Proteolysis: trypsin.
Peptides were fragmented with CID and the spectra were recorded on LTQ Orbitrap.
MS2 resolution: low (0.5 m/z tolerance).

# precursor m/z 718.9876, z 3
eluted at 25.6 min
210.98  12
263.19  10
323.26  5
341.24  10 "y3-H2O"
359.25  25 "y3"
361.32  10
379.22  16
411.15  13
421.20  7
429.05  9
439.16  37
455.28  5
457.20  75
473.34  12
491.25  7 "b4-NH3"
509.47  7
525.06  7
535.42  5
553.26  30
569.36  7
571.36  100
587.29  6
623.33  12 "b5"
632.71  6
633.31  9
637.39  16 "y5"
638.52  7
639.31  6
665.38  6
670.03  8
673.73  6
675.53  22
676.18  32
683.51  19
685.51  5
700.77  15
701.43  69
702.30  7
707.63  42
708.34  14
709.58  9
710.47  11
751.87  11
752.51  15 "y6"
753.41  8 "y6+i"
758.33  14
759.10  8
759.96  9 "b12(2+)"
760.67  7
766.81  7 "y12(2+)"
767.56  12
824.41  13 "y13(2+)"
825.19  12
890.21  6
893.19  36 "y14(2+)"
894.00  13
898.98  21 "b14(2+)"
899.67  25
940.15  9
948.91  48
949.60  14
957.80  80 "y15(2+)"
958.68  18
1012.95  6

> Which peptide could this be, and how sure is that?
IQEHDQC[+57.0215]YSNKDYDIAR
Est. probability: 99%
Could also be: none found

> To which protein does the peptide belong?
Virulence factor Evf domain-containing protein (pRL100193, Q1M7W1), residues 4 to 20.